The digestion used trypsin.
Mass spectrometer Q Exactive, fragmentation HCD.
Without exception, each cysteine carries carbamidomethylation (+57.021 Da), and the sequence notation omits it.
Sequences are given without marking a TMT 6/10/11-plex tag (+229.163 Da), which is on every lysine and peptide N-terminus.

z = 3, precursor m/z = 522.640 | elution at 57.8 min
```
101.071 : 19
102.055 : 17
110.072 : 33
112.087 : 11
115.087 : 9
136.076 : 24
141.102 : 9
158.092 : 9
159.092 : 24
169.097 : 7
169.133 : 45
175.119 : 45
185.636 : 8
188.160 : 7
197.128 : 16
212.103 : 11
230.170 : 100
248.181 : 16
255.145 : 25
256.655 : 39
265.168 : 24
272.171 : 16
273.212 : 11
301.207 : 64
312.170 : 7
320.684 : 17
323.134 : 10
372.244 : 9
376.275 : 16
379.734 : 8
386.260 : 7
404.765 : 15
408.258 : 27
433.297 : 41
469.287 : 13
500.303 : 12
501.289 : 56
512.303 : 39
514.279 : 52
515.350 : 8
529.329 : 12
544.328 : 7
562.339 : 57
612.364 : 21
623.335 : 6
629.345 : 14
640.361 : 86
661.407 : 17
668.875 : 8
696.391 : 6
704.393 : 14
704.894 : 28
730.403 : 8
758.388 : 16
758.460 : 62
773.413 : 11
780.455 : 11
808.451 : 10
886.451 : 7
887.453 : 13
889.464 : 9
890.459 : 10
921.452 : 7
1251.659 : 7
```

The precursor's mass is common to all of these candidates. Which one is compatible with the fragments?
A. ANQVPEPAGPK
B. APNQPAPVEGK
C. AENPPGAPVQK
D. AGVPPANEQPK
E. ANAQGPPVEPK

APNQPAPVEGK, labeled B. A count of matched b and y ions gives 3 for A, 10 for B, 2 for C, 2 for D and 2 for E.

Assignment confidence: 99%
Annotated peaks: {"whole tag": 230.170, "b4": 640.361, "b1": 301.207, "y5": 758.460, "y3": 562.339, "y2": 433.297, "b3": 512.303, "a4": 612.364, "imm. Q": 101.071, "y4": 661.407, "imm. E": 102.055, "y1": 376.275, "a6": 780.455, "a1": 273.212, "b6": 808.451, "y5(2+)": 379.734, "y3-H2O": 544.328, "b4-NH3": 623.335}